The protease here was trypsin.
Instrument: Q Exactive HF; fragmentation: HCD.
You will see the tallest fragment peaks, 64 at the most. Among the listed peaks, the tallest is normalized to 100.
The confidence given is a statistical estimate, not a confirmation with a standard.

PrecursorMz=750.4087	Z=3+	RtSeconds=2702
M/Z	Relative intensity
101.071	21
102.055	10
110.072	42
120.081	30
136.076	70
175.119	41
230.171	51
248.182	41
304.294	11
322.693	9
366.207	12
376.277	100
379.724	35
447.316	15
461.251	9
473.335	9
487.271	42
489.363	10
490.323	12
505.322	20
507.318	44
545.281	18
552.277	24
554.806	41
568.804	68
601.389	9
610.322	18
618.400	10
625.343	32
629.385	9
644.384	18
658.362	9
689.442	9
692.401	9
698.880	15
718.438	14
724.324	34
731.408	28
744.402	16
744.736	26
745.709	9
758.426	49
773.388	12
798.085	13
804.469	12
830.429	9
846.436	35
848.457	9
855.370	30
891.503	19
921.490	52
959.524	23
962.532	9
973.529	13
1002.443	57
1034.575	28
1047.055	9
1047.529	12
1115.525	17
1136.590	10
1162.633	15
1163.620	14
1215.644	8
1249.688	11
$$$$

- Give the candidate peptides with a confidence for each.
  [TMT6plex]-LGTQEYLQQLDSHMK[TMT6plex] (99%)

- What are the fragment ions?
  - imm. Q, 101.071
- imm. E, 102.055
- imm. H, 110.072
- imm. Y, 136.076
- tag ion, 230.171
- y3(2+), 322.693
- y4(2+), 366.207
- y1, 376.277
- a3, 473.335
- y2, 507.318
- a4, 601.389
- b4, 629.385
- y3, 644.384
- y4, 731.408
- precursor-18(3+), 744.402
- precursor-17(3+), 744.736
- b5, 758.426
- y5, 846.436
- b6, 921.490
- y6, 959.524
- b7, 1034.575
- b8, 1162.633
- y8, 1215.644

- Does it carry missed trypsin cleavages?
  The peptide contains none.

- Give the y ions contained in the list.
  y1, y2, y3, y4, y5, y6 and y8.